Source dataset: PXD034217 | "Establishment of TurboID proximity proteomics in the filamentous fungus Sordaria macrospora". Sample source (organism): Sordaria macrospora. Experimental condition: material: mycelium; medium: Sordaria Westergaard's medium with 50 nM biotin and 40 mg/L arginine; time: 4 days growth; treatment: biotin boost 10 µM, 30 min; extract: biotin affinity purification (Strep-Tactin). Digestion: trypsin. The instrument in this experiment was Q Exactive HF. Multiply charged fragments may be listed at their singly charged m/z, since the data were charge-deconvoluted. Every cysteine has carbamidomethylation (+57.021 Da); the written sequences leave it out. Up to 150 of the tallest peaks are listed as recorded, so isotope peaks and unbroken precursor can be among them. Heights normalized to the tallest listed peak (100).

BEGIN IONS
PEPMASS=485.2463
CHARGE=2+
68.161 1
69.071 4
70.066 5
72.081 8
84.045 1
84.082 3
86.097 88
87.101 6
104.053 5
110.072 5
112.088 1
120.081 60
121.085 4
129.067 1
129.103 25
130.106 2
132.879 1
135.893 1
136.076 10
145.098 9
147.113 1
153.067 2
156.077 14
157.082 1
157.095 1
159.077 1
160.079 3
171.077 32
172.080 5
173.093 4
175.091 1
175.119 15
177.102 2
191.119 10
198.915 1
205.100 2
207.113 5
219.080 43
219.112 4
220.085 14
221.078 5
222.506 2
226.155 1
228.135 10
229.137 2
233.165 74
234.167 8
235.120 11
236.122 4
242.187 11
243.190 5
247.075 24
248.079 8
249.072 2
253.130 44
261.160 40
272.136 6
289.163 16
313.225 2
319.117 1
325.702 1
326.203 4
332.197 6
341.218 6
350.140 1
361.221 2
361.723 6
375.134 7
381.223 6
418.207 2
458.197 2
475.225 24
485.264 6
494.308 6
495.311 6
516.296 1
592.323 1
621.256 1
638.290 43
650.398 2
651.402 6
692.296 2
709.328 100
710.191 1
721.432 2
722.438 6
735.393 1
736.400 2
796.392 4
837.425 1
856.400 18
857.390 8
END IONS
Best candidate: IFAYGENR
Certainty: 90%
PTMs: none
Elemental formula: C44H64N12O13
Calculated mass: 968.4716 Da
Precursor mass error: +6.7 ppm
Bond coverage: 7 of 7
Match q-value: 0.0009
From protein: Biotin carboxylase (SMACR_09567, A0A8S8ZG96)
Termini: one end was not made by the enzyme
Fragment matches: immonium E-H2O = 84.045, immonium L/I = 86.097, immonium L/I 13C = 87.101, immonium R-NH3 = 112.088, immonium F = 120.081, immonium F 13C = 121.085, immonium Y = 136.076, y1 = 175.119, int. FA-CO = 191.119, int. FA = 219.112, a2 = 233.165, a2 13C = 234.167, b2 = 261.160, y2-NH3 = 272.136, y2 = 289.163, b3 = 332.197, y3 = 418.207, y4-NH3 = 458.197, y4 = 475.225, y5 = 638.290, y6-NH3 = 692.296, y6 = 709.328, y7 = 856.400